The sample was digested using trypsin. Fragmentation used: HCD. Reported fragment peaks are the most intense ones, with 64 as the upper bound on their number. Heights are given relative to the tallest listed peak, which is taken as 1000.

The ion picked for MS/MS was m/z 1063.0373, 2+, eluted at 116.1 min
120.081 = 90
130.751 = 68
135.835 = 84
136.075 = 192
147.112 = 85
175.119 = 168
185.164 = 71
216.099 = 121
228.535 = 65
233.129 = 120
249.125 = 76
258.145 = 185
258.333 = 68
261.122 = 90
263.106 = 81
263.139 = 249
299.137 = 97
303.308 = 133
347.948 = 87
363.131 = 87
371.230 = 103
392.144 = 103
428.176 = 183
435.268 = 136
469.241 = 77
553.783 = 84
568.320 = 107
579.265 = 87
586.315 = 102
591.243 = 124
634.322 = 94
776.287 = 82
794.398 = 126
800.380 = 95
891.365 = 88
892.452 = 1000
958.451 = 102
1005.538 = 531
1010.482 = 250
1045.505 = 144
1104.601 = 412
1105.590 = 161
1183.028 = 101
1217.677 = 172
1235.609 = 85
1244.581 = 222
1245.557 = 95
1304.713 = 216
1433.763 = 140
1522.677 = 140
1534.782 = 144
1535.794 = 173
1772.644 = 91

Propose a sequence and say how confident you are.
YPSNETESLVLPSSADLFR [90%]

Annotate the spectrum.
892.452 y8; 1005.538 y9; 1104.601 y10; 1304.713 y12; 136.075 imm. Y; 428.176 int PSNE; 1535.794 y14+i; 1217.677 y11; 175.119 y1; 1534.782 y14; 1433.763 y13; 435.268 y3; 591.243 b5; 233.129 a2; 120.081 imm. F; 261.122 b2